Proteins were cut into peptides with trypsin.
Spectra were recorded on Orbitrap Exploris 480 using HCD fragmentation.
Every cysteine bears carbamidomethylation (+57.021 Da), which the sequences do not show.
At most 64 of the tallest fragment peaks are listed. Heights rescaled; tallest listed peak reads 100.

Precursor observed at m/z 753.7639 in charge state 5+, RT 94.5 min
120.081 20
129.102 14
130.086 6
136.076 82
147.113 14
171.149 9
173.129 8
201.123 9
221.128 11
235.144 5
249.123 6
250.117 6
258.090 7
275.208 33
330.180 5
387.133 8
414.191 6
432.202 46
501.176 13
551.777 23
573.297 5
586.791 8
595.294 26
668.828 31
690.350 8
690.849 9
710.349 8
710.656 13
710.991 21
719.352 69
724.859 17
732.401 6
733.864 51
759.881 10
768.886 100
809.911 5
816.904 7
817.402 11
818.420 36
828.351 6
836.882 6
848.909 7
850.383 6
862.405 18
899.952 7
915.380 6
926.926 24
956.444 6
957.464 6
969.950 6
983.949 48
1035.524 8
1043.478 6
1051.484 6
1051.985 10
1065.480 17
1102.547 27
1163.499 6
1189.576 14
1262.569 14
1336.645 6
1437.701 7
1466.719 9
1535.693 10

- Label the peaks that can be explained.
  147.113 is y1, 275.208 is y2, 732.401 is y6, 1102.547 is y10, 551.777 is y10(2+), 1189.576 is y11, 595.294 is y11(2+), 1336.645 is y12, 668.828 is y12(2+), 1437.701 is y13, 719.352 is y13(2+), 768.886 is y14(2+), 818.420 is y15(2+), 899.952 is y16(2+), 432.202 is b3, 573.297 is b9(2+), 690.350 is b11(2+), 1466.719 is b12, 733.864 is b12(2+), 862.405 is b14(2+), 926.926 is b15(2+), 983.949 is b16(2+), 1065.480 is b17(2+), 710.656 is b17(3+), 129.102 is y1-18, 130.086 is y1-17, 710.349 is y13-18(2+), 759.881 is y14-18(2+), 809.911 is y15-17(2+), 414.191 is b3-18, 724.859 is b12-18(2+), 173.129 is IS-28 internal, 201.123 is IS internal, 221.128 is TF-28 internal, 249.123 is TF internal, 258.090 is PC internal, 387.133 is PCE internal, 501.176 is PCEN internal, 120.081 is imm. F, 136.076 is imm. Y, 690.849 is b11(2+) 13C, 710.991 is b17(3+) 13C

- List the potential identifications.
  - FFHPEARFISFSPCENYVVTFSPTGDRGEDKK | near certain, 99%

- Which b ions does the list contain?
  b3, b9, b11, b12, b14, b15, b16 and b17.

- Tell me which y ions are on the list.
  y1, y2, y6, y10, y11, y12, y13, y14, y15 and y16.